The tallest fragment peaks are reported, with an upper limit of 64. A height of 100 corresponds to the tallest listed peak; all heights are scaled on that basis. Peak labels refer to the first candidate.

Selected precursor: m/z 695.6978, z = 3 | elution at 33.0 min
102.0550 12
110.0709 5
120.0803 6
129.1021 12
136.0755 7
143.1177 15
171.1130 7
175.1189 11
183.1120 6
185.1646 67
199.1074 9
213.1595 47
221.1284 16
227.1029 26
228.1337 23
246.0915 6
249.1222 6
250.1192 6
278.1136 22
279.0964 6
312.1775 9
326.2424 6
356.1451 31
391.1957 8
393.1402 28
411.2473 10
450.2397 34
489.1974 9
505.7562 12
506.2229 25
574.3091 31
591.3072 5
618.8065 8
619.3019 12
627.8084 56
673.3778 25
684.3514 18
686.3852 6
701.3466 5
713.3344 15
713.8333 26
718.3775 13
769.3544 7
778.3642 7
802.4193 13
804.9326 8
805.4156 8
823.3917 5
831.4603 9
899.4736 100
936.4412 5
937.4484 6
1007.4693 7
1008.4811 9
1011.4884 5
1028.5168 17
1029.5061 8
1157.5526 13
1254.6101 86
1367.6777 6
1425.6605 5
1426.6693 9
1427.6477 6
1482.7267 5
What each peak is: 175.12 is y1 +R; 312.18 is y2 +H; 411.25 is y3 +V; 574.31 is y4 +Y; 673.38 is y5 +V; 802.42 is y6 +E; 899.47 is y7 +P; 450.24 is y7++; 1028.52 is y8 +E; 1157.55 is y9 +E; 1254.61 is y10 +P; 627.81 is y10++; 684.35 is y11++ +L; 1482.73 is y12 +D; 823.39 is y13++ +Y; 213.16 is b2 +LV; 326.24 is b3 +I; 718.38 is b6 +NYD; 831.46 is b7 +L; 1011.49 is y8-NH3; 505.76 is y8-H2O++; 618.81 is y10-H2O++; 701.35 is b6-NH3; 185.16 is a2; 199.11 is internal PE-CO; 227.10 is internal PE; 228.13 is internal IN; 250.12 is internal NY-CO; 278.11 is internal NY; 279.10 is internal YD; 356.15 is internal PEE; 391.20 is internal INY; 393.14 is internal NYD; 506.22 is internal INYD; 102.06 is Imm-E; 110.07 is Imm-H; 136.08 is Imm-Y
Peptide: LVINYDLPEEPEVYVHR
Confidence in the match: good, 90%
Formula: C96H145N23O29
Monoisotopic mass: 2084.0579 Da
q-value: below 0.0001

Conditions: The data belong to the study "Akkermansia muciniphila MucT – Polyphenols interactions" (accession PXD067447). Sample organism: Akkermansia muciniphila ATCC BAA-835. Experimental condition: strain: MucT (ATCC BAA-835); material: cells; medium: basal medium; treatment: vehicle control; time: 12 h. Proteins were subjected to digestion with trypsin. Instrument: Orbitrap Exploris 480; fragmentation: HCD.